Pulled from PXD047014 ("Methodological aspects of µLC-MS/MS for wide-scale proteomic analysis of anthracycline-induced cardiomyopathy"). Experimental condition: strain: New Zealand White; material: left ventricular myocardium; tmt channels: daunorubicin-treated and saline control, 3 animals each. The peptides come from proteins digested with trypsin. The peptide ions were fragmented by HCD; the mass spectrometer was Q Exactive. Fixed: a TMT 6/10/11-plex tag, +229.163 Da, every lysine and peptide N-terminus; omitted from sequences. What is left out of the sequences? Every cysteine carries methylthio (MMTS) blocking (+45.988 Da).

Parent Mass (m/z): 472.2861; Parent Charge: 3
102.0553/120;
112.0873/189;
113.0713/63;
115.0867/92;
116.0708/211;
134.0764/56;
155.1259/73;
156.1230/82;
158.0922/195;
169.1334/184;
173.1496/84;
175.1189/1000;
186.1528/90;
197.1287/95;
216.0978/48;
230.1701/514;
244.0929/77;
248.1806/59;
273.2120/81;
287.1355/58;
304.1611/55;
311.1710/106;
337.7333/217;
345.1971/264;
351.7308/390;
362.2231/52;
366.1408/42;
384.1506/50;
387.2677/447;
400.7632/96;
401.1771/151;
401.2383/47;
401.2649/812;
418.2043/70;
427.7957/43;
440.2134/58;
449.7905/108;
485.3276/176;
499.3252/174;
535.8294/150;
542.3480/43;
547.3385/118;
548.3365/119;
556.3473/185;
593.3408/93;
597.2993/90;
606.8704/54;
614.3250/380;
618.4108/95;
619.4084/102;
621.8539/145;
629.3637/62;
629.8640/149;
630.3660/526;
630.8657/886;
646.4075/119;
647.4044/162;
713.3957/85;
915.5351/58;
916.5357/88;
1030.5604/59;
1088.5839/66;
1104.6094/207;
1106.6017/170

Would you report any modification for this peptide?
No modifications to list.

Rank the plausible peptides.
1. DKVPVNER, probability 0.99

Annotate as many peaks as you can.
102.0553: Imm-E | 112.0873: Imm-R-NH3 | 158.0922: y1-NH3+ | 175.1189: y1+ | 230.1701: tag ion | 287.1355: y2-NH3+ | 304.1611: y2+ | 311.1710: internal PVN | 345.1971: b1+ | 351.7308: b2++ | 401.1771: y3-NH3+ | 401.2649: b3++ | 418.2043: y3+ | 440.2134: internal PVNE | 449.7905: b4++ | 499.3252: b5++ | 535.8294: y7++ | 547.3385: b6-H2O++ | 556.3473: b6++ | 597.2993: y5-NH3+ | 614.3250: y5+ | 713.3957: y6+

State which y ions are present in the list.
y1, y2, y3, y5, y6 and y7.

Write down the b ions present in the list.
b1, b2, b3, b4, b5 and b6.